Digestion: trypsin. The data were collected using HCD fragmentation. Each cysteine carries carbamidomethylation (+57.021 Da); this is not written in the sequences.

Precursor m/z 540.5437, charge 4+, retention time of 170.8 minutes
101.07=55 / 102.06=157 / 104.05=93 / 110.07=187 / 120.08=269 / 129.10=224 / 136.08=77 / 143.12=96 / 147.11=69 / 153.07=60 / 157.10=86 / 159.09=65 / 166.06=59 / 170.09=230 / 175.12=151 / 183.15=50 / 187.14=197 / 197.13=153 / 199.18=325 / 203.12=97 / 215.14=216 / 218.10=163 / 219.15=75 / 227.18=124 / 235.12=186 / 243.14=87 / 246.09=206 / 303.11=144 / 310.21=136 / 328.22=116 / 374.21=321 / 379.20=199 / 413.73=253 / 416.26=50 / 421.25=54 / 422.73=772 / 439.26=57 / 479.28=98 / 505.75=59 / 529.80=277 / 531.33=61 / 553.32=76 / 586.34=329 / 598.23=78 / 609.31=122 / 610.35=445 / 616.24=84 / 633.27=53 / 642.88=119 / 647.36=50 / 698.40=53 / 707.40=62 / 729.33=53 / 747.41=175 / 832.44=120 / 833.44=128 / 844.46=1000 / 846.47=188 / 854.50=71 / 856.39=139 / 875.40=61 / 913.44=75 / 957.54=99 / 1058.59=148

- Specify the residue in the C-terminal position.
  R = arginine.

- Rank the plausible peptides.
  NMGVSSGLELITLPHGHQLR
Chance of being right: 99%

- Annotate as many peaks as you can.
  y(1)+ at 175.12, y(3)+ at 416.26, y(4)+ at 553.32, y(5)+ at 610.35, y(6)+ at 747.41, y(6)++ at 374.21, y(7)+ at 844.46, y(7)++ at 422.73, y(8)+ at 957.54, y(8)++ at 479.28, y(9)+ at 1058.59, y(9)++ at 529.80, y(10)++ at 586.34, y(11)++ at 642.88, y(12)++ at 707.40, b(2)+ at 246.09, b(3)+ at 303.11, b(7)+ at 633.27, b(9)+ at 875.40, y(12)-H2O++ at 698.40, b(7)-NH3+ at 616.24, b(8)-NH3+ at 729.33, a(2)+ at 218.10, int GV-CO at 129.10, int GV at 157.10, int IT-CO at 187.14, int IT-H2O at 197.13, int LI-CO at 199.18, int IT at 215.14, int LI at 227.18, int PH at 235.12, int LE at 243.14, int LIT-H2O at 310.21, int LIT at 328.22, Q immonium at 101.07, E immonium at 102.06, M immonium at 104.05, H immonium at 110.07

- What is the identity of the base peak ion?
  mz=844.46; ion=y(7)+; description=the last 7 residues (PHGHQLR), charge 1+

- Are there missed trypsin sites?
  Missed cleavages: none.